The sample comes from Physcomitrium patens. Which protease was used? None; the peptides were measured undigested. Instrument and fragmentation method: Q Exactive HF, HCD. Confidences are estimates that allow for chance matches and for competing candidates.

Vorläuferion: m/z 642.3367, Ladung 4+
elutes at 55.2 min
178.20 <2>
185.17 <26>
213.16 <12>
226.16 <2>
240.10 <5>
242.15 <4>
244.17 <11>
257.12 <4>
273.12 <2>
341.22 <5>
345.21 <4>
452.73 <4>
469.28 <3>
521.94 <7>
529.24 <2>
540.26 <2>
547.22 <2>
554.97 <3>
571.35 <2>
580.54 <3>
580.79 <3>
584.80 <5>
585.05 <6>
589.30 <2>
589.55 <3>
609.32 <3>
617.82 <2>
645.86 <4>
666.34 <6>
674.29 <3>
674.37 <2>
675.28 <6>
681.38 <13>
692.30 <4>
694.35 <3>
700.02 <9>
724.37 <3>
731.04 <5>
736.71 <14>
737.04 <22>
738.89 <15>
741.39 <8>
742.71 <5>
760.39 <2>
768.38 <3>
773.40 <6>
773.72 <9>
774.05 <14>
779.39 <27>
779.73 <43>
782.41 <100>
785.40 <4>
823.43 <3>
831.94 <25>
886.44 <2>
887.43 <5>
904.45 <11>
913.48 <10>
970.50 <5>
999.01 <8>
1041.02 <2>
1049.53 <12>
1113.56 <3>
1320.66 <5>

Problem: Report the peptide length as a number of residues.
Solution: Its length is 23 residues.

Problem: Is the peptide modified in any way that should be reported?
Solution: No, there is none to report.

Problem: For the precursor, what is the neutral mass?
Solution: (m/z − 1.00728) × 4 = 2565.318 Da.

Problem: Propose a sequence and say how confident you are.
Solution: VLQQTGNYVSDAFNRAKETVTPK, probability 0.99

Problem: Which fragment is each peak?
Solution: y2+ at 244.17, y3+ at 345.21, y6+ at 674.37, y11++ at 645.86, y12++ at 681.38, y13++ at 738.89, y14++ at 782.41, y14+++ at 521.94, y15++ at 831.94, y15+++ at 554.97, y16++ at 913.48, y16+++ at 609.32, y17++ at 970.50, y18++ at 999.01, y18+++ at 666.34, y19++ at 1049.53, y19+++ at 700.02, y20++ at 1113.56, y20+++ at 742.71, y21+++ at 785.40, y21++++ at 589.30, b2+ at 213.16, b3+ at 341.22, b4+ at 469.28, b7+ at 741.39, b8+ at 904.45, y2-H2O+ at 226.16, y14-H2O++ at 773.40, y15-NH3++ at 823.43, y19-NH3++ at 1041.02, b7-NH3+ at 724.37, b8-H2O+ at 886.44, b8-NH3+ at 887.43, a2+ at 185.17, LQ internal at 242.15, QQ internal at 257.12, TGN internal at 273.12, y21++++ M+1 at 589.55